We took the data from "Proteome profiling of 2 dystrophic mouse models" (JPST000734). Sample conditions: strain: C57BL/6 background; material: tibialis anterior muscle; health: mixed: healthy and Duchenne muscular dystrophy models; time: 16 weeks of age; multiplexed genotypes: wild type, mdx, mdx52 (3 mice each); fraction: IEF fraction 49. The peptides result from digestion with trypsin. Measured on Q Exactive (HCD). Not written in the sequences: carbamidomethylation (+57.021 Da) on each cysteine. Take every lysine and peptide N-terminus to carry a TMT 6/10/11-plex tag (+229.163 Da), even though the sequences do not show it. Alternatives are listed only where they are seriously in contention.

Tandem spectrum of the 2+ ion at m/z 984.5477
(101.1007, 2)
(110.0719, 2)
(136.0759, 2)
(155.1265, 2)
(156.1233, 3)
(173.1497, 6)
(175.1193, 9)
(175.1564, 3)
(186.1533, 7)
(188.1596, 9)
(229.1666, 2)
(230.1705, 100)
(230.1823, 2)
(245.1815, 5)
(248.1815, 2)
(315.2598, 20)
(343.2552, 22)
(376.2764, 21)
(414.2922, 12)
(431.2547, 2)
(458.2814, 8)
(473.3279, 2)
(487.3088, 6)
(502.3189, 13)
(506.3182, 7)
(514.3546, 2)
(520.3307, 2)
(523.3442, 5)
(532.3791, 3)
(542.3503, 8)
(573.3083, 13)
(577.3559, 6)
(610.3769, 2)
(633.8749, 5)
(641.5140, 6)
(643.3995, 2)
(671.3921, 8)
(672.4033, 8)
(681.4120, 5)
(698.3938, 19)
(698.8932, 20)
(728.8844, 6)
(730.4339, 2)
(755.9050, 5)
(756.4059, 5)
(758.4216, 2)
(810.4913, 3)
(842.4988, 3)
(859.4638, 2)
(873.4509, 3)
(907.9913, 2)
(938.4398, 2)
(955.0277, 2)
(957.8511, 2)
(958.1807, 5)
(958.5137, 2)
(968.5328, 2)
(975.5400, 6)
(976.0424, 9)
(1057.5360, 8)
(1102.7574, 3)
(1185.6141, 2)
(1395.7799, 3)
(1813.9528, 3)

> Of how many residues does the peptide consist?
Number of residues: 13.

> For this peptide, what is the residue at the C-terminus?
K (lysine).

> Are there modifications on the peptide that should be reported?
Negative.

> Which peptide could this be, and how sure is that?
LDDERVNSLSSFK, 99%

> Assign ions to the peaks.
  230.1705 intact tag
  315.2598 a(1)
  343.2552 b(1)
  376.2764 y(1)
  458.2814 b(2)
  506.3182 y(2)-NH3
  523.3442 y(2)
  573.3083 b(3)
  610.3769 y(3)
  633.8749 y(9)(2+)
  698.3938 y(10)(2+)
  698.8932 y(10)(2+) isotope
  755.9050 y(11)(2+)
  756.4059 y(11)(2+) isotope
  810.4913 y(5)
  975.5400 parent-H2O(2+)
  976.0424 parent-H2O(2+) isotope
  1395.7799 y(10)

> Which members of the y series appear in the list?
y1, y2, y3, y5, y9, y10 and y11.